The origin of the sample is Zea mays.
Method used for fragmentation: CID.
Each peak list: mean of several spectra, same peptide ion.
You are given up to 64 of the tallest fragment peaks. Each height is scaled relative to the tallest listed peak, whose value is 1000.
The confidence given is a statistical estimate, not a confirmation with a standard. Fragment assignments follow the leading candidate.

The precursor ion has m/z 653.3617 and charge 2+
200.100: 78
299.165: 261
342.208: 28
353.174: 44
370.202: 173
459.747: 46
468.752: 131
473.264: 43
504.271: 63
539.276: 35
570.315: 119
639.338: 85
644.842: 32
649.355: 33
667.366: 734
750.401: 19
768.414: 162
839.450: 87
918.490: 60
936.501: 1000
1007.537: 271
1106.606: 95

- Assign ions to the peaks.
  - 473.264: y5+
- 570.315: y6+ +P
- 667.366: y7+ +P
- 768.414: y8+ +T
- 839.450: y9+ +A
- 936.501: y10+ +P
- 468.752: y10++
- 1007.537: y11+ +A
- 504.271: y11++
- 1106.606: y12+ +V
- 200.100: b2+ +AQ
- 299.165: b3+ +V
- 370.202: b4+ +A
- 639.338: b7+ +PAT
- 649.355: y7-H2O+
- 750.401: y8-H2O+
- 918.490: y10-H2O+
- 459.747: y10-H2O++
- 353.174: b4-NH3+
- 342.208: a4+
- 644.842: precursor-NH3++

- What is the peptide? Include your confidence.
  AQVAPATPPPATGK (prob. 99%)

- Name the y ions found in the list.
  y5, y6, y7, y8, y9, y10, y11 and y12.